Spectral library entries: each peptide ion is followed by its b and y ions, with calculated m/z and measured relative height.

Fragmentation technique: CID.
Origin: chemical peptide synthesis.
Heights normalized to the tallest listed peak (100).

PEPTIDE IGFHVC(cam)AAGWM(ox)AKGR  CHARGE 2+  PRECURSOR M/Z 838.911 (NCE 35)
431.272 8 y4
455.240 25 b4
554.309 50 b5
578.308 8 y5
680.324 50 y12^2+
714.339 17 b6
753.858 25 y13^2+
764.387 17 y6
782.369 17 y14^2+
785.376 25 b7
821.409 75 y7
856.413 25 b8
892.446 25 y8
913.435 8 b9
963.483 25 y9
1099.514 17 b10
1123.514 100 y10
1222.582 42 y11
1445.682 8 b13

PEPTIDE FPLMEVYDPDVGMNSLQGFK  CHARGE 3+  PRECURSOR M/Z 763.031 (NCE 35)
245.128 1 b2
294.181 7 y2
296.676 3 y5^2+
340.192 1 y6^2+
351.203 27 y3
358.213 4 b3
397.214 7 y7^2+
462.734 16 y8^2+
479.261 13 y4
489.253 6 b4
491.245 19 y9^2+
540.779 16 y10^2+
592.345 18 y5
598.292 12 y11^2+
618.296 13 b5
646.819 54 y12^2+
679.377 37 y6
704.332 18 y13^2+
717.364 36 b6
785.864 12 y14^2+
793.420 55 y7
835.398 13 y15^2+
880.427 21 b7
899.919 6 y16^2+
924.461 31 y8
965.440 18 y17^2+
981.482 100 y9
995.454 75 b8
1021.982 10 y18^2+
1080.551 6 y10
1092.507 7 b9
1207.534 66 b10
1306.602 40 b11
1363.624 24 b12
1494.664 6 b13

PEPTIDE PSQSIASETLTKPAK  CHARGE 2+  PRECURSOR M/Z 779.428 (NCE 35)
313.151 13 b3
315.203 26 y3
400.183 8 b4
443.298 11 y4
444.263 2 y8^2+
487.779 1 y9^2+
513.267 7 b5
523.298 1 y10^2+
544.345 10 y5
579.840 2 y11^2+
584.304 7 b6
623.356 3 y12^2+
657.429 9 y6
670.856 3 b13^2+
671.336 4 b7
687.385 12 y13^2+
706.375 4 b14^2+
730.901 26 y14^2+
758.477 22 y7
800.378 5 b8
887.520 13 y8
901.426 4 b9
974.552 51 y9
1014.510 6 b10
1045.589 100 y10
1115.558 10 b11
1158.673 17 y11
1243.653 23 b12
1245.705 20 y12
1373.763 2 y13
1411.743 3 b14
1460.796 2 y14

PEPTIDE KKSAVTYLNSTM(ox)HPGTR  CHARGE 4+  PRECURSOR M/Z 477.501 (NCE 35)
175.119 2 y1
215.624 4 y4^2+
257.197 3 b2
272.466 1 y7^3+
284.154 1 y5^2+
308.195 5 b6^2+
333.188 4 y3
339.491 2 y9^3+
364.873 1 b10^3+
377.185 11 y10^3+
389.727 16 b7^2+
398.556 3 b11^3+
408.195 8 y7^2+
415.266 3 b4
430.241 9 y4
431.540 14 y11^3+
446.269 27 b8^2+
447.567 2 b12^3+
451.711 29 y8^2+
465.222 15 y12^3+
493.254 1 b13^3+
498.245 1 y13^3+
503.290 6 b9^2+
508.733 100 y9^2+
514.335 13 b5
521.924 1 y14^3+
544.612 3 b15^3+
546.806 2 b10^2+
550.935 2 y15^3+
565.275 56 y10^2+
567.300 3 y5
578.294 2 b16^3+
593.633 7 y16^3+
597.330 3 b11^2+
615.382 12 b6
646.806 26 y11^2+
697.330 11 y12^2+
739.377 1 b13^2+
778.446 5 b7
891.530 1 b8

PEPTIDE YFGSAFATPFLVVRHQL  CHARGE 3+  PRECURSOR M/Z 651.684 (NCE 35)
311.139 7 b2
368.160 1 b3
526.230 2 b5
554.835 1 y9^2+
605.359 4 y10^2+
640.877 5 y11^2+
714.411 23 y12^2+
749.930 14 y13^2+
751.457 4 y6
793.446 8 y14^2+
821.957 100 y15^2+
847.446 1 b15^2+
895.491 8 y16^2+

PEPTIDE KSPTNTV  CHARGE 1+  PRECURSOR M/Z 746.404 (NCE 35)
216.134 2 b2
313.187 8 b3
333.177 3 y3
414.235 17 b4
434.225 2 y4
528.278 4 b5
531.277 100 y5
618.309 35 y6
629.325 9 b6

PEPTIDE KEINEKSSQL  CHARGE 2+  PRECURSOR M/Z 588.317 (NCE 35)
258.145 16 b2
260.160 12 y2
347.193 8 y3
371.229 51 b3
371.708 7 b6^2+
415.224 3 b7^2+
434.225 9 y4
458.740 10 b8^2+
459.748 2 y8^2+
485.272 16 b4
522.770 69 b9^2+
524.269 11 y9^2+
562.320 65 y5
614.314 59 b5
691.362 32 y6
742.409 62 b6
805.405 73 y7
829.441 12 b7
916.473 32 b8
918.489 100 y8
1044.532 3 b9
1047.532 94 y9

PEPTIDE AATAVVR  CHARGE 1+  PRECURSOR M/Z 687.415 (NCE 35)
244.129 13 b3
274.187 10 y2
315.166 60 b4
373.256 14 y3
414.235 100 b5
444.293 21 y4
513.303 30 b6
545.341 13 y5
616.378 7 y6

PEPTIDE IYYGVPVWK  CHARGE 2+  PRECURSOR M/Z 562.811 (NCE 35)
277.155 34 b2
333.192 1 y2
424.737 5 y7^2+
440.218 8 b3
497.239 4 b4
506.269 3 y8^2+
529.313 26 y4
596.308 15 b5
628.382 4 y5
685.403 21 y6
792.429 1 b7
848.466 100 y7
978.508 3 b8
1011.530 4 y8

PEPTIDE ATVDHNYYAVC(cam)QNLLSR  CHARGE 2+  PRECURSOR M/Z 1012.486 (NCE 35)
375.235 6 y3
488.319 5 y4
524.246 11 b5
530.782 3 y9^2+
567.764 1 b10^2+
602.362 11 y5
638.289 20 b6
693.845 2 y11^2+
730.421 17 y6
801.353 32 b7
819.396 73 y13^2+
825.372 2 b14^2+
876.910 21 y14^2+
881.914 1 b15^2+
890.451 95 y7
926.444 16 y15^2+
964.416 30 b8
976.968 5 y16^2+
989.520 53 y8
1035.453 22 b9
1060.557 86 y9
1134.521 42 b10
1223.620 100 y10
1294.552 7 b11
1386.683 74 y11
1422.611 6 b12
1500.726 65 y12
1536.654 5 b13
1637.785 6 y13
1649.738 8 b14
1752.812 3 y14
1762.822 8 b15
1849.854 5 b16